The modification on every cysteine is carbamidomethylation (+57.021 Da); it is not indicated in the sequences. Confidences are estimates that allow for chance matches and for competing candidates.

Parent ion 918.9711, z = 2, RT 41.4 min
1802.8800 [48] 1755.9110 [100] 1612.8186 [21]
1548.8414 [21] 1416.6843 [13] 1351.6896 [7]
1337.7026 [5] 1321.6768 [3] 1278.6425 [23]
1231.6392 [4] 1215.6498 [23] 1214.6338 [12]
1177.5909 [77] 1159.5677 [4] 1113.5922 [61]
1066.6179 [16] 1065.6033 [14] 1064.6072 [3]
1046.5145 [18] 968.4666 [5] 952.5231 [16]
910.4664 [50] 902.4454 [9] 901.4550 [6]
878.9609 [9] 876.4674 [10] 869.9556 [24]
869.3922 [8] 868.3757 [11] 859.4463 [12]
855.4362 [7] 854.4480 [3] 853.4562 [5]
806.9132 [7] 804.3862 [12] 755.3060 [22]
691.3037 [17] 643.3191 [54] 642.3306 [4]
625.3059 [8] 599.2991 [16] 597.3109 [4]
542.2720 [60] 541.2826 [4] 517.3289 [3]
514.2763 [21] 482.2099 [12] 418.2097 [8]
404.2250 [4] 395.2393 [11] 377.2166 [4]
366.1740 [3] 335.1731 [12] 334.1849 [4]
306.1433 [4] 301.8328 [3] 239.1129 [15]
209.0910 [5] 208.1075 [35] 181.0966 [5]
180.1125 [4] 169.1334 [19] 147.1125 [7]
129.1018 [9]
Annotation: 147.1125 is y1 | 335.1731 is y3 | 482.2099 is y4 | 755.3060 is y7 | 1177.5909 is y11 | 1278.6425 is y12 | 129.1018 is y1-H2O | 418.2097 is y4-CH4SO | 691.3037 is y7-CH4SO | 804.3862 is y8-CH4SO | 1113.5922 is y11-CH4SO | 1214.6338 is y12-CH4SO | 208.1075 is b2-H2O | 209.0910 is b2-NH3 | 306.1433 is b3-NH3 | 404.2250 is b4-H2O | 541.2826 is b5-H2O | 542.2720 is b5-NH3 | 642.3306 is b6-H2O | 643.3191 is b6-NH3 | 853.4562 is b8-NH3 | 952.5231 is b9-NH3 | 1065.6033 is b10-NH3 | 1337.7026 is b13-H2O | 910.4664 is prec-NH3^2 | 239.1129 is internal HT | 334.1849 is internal PVH
Putative peptide: QPPVHTPLVIGSEM[+15.9949]GMK (good)
Monoisotopic mass: 1835.9274 Da
Precursor mass error: +0.1 ppm
Share of listed intensity explained: 53%
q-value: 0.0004
Neutral mass: 1835.928 Da
Stretches of unproven order: Q1-H5, P7-I10, G11-E13, G15-M16

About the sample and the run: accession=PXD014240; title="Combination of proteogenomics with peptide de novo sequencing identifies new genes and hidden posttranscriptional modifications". Species of origin: Sordaria macrospora. The sample was digested using trypsin.